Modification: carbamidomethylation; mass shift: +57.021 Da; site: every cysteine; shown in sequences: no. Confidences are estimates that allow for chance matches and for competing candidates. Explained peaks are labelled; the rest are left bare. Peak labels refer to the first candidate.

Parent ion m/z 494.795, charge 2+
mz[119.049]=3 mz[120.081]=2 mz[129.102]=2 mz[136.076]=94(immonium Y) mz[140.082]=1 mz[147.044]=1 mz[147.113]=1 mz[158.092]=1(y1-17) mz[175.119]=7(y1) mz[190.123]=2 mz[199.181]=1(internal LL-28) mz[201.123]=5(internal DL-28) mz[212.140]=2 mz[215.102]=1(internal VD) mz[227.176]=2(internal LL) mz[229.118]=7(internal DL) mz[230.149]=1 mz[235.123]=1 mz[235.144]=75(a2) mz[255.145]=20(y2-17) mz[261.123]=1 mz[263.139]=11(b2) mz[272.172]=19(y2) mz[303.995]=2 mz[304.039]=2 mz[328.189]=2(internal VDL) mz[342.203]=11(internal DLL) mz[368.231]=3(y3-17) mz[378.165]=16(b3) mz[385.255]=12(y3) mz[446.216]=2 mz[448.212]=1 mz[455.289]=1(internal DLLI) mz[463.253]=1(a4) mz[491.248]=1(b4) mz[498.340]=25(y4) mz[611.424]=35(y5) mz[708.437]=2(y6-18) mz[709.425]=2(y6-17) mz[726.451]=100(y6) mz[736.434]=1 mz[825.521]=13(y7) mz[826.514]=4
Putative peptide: YVDLLIPR
Assignment confidence: 99%
Modifications: none | Formula: C47H77N11O12 | Cleavages seen: 7 of 7 | Organism: Helicobacter cinaedi | Order taken from the database: none

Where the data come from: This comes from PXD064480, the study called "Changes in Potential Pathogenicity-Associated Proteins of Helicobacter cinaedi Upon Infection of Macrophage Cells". The material is from Helicobacter cinaedi CCUG 18818 = ATCC BAA-847. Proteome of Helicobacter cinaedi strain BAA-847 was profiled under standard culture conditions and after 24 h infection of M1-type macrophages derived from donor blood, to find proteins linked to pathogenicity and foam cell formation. Experimental condition: strain: ATCC BAA-847. Protease used: trypsin. Mass spectrometer used: Q Exactive HF.